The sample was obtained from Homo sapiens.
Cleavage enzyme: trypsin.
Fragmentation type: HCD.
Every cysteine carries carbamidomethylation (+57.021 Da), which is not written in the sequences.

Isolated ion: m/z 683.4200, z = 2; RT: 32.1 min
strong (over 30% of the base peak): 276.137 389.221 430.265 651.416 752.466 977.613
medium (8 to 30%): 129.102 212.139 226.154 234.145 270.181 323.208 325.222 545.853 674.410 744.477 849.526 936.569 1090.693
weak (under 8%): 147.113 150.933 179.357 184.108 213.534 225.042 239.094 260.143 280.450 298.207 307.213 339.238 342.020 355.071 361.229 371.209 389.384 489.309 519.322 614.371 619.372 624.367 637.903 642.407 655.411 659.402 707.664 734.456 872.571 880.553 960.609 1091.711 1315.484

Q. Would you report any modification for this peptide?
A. Yes, oxidation on M1.

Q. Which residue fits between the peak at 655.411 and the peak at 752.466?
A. With a residue mass of 97.053, proline (P) matches the gap of 97.055.

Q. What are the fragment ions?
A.
y1	147.113
y2	234.145
y4	430.265
y6	655.411
y7	752.466
y8	880.553
y9	977.613
y9 2+	489.309
y10	1090.693
y10 2+	545.853
b2	276.137
b3	389.221
b5	614.371
b8	936.569
y1-H2O	129.102
y7-H2O	734.456
b2-CH4SO	212.139
b3-CH4SO	325.222
b3-H2O	371.209
b7-CH4SO	744.477
b8-CH4SO	872.571
a3	361.229
parent-CH4SO 2+	651.416
parent-H2O 2+	674.410
PK internal	226.154
PKP internal	323.208
KLP internal	339.238

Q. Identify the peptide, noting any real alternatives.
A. M(+15.99)KLPKPPKPVSK - 99%

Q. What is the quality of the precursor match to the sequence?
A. Calc. m/z 683.4180, error +3.0 ppm.

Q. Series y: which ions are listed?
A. y1, y2, y4, y6, y7, y8, y9 and y10.

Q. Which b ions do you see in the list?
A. b2, b3, b5 and b8.